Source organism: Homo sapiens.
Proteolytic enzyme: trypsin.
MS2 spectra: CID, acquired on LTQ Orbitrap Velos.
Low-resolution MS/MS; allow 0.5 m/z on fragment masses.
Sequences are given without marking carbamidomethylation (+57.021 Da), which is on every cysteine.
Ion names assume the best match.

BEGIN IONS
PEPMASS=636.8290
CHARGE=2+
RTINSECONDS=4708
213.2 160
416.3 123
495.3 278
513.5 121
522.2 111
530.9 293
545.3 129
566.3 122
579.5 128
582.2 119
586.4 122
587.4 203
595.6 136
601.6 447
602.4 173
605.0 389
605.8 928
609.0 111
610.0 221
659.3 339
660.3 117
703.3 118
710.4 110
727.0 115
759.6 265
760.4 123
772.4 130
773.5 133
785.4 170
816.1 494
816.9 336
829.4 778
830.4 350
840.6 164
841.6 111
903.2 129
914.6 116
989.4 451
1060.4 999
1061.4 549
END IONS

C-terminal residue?
Lysine, symbol K.

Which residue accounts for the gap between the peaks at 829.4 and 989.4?
The difference is 160.0, which corresponds to cysteine (C) with carbamidomethylation, residue mass 160.0.

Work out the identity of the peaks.
416.3 = y3; 545.3 = y4; 659.3 = y5; 772.4 = y6; 829.4 = y7; 989.4 = y8; 495.3 = y8++; 1060.4 = y9; 530.9 = y9++; 587.4 = y10++; 213.2 = b2; 710.4 = b7-H2O; 660.3 = y5 isotope; 830.4 = y7 isotope; 1061.4 = y9 isotope

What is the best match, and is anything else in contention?
VLACGLNEFNK[+8.0142]
Reliability: 99%